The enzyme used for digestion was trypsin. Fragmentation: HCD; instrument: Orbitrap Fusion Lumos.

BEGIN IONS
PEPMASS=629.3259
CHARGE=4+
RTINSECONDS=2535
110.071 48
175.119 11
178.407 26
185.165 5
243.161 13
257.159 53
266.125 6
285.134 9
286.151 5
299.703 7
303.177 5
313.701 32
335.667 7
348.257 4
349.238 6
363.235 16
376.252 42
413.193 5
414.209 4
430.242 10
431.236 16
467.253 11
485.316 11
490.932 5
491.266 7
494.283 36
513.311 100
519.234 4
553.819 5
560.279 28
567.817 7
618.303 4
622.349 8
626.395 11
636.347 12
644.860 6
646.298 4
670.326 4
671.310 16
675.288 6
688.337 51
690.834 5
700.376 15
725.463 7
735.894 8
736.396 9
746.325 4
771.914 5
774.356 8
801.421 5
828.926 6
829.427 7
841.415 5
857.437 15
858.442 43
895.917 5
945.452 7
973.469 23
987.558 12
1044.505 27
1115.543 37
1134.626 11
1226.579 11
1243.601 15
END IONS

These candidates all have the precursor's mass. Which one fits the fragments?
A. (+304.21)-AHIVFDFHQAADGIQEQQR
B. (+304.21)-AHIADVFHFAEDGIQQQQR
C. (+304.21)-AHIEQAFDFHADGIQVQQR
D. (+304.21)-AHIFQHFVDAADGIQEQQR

A fits best. Ion types: b and y; matched: 30 for A, 10 for B, 8 for C and 21 for D.

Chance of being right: 0.99
What each peak is: 513.311: b2, 257.159: b2 2+, 688.337: y5, 110.071: imm H, 858.442: y7, 376.252: b1, 1115.543: y10, 494.283: b6 2+, 313.701: b3 2+, 560.279: y4, 1044.505: y9, 973.469: y8, 431.236: y3, 363.235: b4 2+, 671.310: y5-NH3, 700.376: b9 2+, 1243.601: y11, 857.437: b13 2+, 987.558: b6, 636.347: b8 2+, 1134.626: b7, 467.253: b9 3+, 175.119: y1, 626.395: b3, 485.316: a2, 1226.579: y11-NH3, 285.134: int(FH), 736.396: b10 2+ isotope, 735.894: b10 2+, 829.427: b12 2+ isotope, 335.667: y5-H2O 2+, 491.266: b10 3+ isotope, 567.817: b7 2+, 725.463: b4, 266.125: int(HQ), 828.926: b12 2+, 303.177: y2, 690.834: y12 2+, 490.932: b10 3+, 801.421: y6, 841.415: y7-NH3, 286.151: y2-NH3, 413.193: int(FHQ), 670.326: y5-H2O, 414.209: y3-NH3, 348.257: a1